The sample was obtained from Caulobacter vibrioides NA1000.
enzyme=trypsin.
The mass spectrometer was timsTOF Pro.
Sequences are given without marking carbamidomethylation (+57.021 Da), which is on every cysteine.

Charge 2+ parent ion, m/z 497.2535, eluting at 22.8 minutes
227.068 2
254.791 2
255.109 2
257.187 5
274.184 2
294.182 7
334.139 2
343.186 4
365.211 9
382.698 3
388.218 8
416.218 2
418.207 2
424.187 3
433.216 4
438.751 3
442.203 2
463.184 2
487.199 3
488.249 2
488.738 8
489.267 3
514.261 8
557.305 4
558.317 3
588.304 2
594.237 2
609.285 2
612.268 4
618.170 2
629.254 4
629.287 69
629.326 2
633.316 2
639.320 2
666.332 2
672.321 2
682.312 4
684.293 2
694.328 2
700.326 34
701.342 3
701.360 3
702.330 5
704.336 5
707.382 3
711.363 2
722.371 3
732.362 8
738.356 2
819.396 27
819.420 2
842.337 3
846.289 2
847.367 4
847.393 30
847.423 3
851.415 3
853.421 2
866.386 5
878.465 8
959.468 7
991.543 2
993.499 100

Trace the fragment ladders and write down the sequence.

For precursor m/z 497.2535 and charge 2+: neutral mass 992.492 Da.

Beginning at water plus a proton (19.018), read the y ions from the C-terminus:
y2 294.182: +275.164 = a gap that may be F + K (this step gives no order)
y ion 609.285: +315.103 = a gap that may be E + W (this step gives no order)
y ion 722.371: +113.086 = L/I
y ion 878.465: +156.094 = R
Last y -> MH+ (whole peptide): 115.03 = D

We read the b series from the N-terminus, starting from a proton (1.007):
b ion 514.261: +513.254 = a stretch that the mass alone does not identify
b ion 629.287: +115.026 = D
b ion 700.326: +71.039 = A
b ion 847.393: +147.067 = F
Step from the final b ion to the whole peptide (MH+ - H2O): 128.10 = K

Across the two ladders, b 514.261 to the complement of y 609.285: 129.04 = E

The peptide comes out as DRLEDAFK, calculated mass 992.493 Da. Telling L from I takes more than these masses.

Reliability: 99%
What each peak is:
mz,ion
294.182,y2
609.285,y5
722.371,y6
878.465,y7
514.261,b4
629.287,b5
700.326,b6
847.393,b7
255.109,b2-NH3
612.268,b5-NH3
682.312,b6-H2O
819.396,a7
488.249,prec-H2O++
488.738,prec-NH3++
993.499,prec
334.139,internal-DAF
463.184,internal-EDAF